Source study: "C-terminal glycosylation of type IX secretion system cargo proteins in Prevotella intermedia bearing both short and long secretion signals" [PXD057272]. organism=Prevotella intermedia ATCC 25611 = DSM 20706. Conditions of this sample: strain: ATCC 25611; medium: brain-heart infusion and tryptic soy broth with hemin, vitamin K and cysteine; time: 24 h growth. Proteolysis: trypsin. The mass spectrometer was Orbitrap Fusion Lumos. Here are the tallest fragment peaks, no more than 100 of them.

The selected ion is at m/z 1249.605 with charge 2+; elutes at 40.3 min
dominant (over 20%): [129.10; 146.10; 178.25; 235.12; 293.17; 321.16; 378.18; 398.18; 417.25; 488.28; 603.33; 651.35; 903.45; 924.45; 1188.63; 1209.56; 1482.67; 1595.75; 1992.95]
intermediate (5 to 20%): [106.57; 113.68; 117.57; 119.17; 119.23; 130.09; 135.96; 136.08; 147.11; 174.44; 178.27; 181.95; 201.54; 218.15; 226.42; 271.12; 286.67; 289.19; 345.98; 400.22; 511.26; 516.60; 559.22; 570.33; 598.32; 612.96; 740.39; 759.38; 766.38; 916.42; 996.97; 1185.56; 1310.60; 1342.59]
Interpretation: (+26)-FFGKPHYLTATGGNNTDYAQAAK, probability 85%
Bond coverage: 17 of 22
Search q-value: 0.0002
Source protein: Uncharacterized protein (CTI18_03575, A0A2G8IAC2)
Protein positions: 372-394
Organism: Prevotella intermedia
Precursor neutral mass: 2497.195 Da
Order taken from the database: F1-F2, T9-A10, G12-N14, N15-T16
Interpreted peaks: y1 +K 147.11, y2 +A 218.15, y3 +A 289.19, y4 +Q 417.25, y5 +A 488.28, y6 +Y 651.35, y7 +D 766.38, y12 1209.56, y13 +T 1310.60, y15 +TA 1482.67, y16 +L 1595.75, y19 +PHY 1992.95, y19 2+ 996.97, b2 +(+26)-FF 321.16, b3 +G 378.18, b5 +KP 603.33, b6 +H 740.39, b7 +Y 903.45, b10 +LTA 1188.63, b14 2+ 759.38, b17 2+ +NTD 924.45, y1-H2O 129.10, y1-NH3 130.09, y4-NH3 400.22, a1 146.10, a2 293.17, internal PH 235.12, internal PHY 398.18, internal PHYL 511.26, immonium Y 136.08